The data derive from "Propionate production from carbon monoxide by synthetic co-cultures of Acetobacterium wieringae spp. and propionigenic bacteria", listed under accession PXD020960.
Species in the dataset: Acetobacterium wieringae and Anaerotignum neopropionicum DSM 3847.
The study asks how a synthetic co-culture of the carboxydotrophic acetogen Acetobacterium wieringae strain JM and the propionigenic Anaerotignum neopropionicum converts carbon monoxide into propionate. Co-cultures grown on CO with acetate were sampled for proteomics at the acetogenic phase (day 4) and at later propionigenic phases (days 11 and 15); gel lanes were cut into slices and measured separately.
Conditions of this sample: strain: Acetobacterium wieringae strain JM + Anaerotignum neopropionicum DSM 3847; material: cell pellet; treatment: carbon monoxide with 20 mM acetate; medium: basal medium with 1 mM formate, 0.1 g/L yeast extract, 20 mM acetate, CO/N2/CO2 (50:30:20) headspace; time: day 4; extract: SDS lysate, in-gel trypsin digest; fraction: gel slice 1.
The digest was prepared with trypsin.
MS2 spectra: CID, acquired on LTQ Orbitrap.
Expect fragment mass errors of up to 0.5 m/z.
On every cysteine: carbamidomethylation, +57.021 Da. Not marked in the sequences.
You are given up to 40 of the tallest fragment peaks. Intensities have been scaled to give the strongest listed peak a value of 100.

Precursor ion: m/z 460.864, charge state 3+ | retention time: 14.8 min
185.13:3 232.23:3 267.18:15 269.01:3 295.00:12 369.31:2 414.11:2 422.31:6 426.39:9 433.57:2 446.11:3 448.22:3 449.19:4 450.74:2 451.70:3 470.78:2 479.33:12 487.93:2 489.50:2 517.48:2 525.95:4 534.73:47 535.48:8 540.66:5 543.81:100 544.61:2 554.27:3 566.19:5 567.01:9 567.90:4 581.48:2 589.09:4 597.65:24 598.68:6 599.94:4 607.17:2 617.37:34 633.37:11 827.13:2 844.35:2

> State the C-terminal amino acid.
Arginine, symbol R.

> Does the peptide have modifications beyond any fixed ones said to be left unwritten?
No modification to report.

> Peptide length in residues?
The peptide is 11 residues long.

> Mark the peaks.
y9^2 (543.81), y9-H2O^2 or b9^2 (534.73), y10^2 (617.37), a2 (267.18), y8^2 (479.33), b2 (295.00), y4 (426.39), y7^2 (422.31), y3^2 (185.13), y5 (554.27), y3 (369.31)

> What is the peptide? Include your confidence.
1. FFENCEQGGHR [0.99]

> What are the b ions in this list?
b2.

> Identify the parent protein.
L-methionine gamma-lyase (mdeA_2, A0A136WBI1, Anaerotignum neopropionicum), residues 37 to 47.

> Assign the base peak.
Peak at m/z 543.81, assigned y9^2: the last 9 residues (ENCEQGGHR), charge 2+.